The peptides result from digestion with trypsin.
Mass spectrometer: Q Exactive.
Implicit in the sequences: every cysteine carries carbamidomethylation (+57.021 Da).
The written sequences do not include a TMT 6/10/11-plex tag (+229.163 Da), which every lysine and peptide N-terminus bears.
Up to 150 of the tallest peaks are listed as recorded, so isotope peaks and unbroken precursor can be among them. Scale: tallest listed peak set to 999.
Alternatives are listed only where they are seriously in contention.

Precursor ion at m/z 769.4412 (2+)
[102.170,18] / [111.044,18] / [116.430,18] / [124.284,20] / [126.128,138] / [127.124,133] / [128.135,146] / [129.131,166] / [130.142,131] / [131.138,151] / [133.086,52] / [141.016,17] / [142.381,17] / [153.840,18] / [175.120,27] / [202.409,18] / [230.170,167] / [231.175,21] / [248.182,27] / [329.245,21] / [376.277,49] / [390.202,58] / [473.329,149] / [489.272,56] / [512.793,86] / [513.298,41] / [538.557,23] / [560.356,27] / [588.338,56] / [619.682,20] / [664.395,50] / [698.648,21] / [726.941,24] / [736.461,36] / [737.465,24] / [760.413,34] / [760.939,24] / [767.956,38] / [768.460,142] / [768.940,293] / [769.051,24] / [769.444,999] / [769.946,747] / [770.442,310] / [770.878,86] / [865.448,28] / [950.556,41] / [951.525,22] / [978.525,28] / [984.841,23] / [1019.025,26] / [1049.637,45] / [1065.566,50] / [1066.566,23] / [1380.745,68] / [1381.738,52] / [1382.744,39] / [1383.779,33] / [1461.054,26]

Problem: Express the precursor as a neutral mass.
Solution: 1536.868 Da. Working: subtract the proton mass 1.00728 from the m/z, then multiply by 2.

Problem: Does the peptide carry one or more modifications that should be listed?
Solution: None.

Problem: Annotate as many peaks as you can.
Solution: 376.277 -> y1 +K | 473.329 -> y2 +P | 950.556 -> y7 | 390.202 -> b1 +C | 489.272 -> b2 +V | 588.338 -> b3 +V | 865.448 -> b6 +GGY | 978.525 -> b7 +L | 1065.566 -> b8 +S | 760.939 -> parent-NH3 2+ | 769.444 -> parent 2+ | 230.170 -> whole tag | 126.128 -> tag reporter | 127.124 -> tag reporter | 128.135 -> tag reporter | 129.131 -> tag reporter | 130.142 -> tag reporter | 131.138 -> tag reporter | 231.175 -> whole tag M+1 | 769.946 -> parent 2+ M+1 | 770.442 -> parent 2+ M+2 | 1066.566 -> b8 M+1

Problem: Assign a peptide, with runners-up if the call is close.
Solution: CVVGGYLSPK
Estimated probability: 99%

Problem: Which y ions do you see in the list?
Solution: y1, y2 and y7.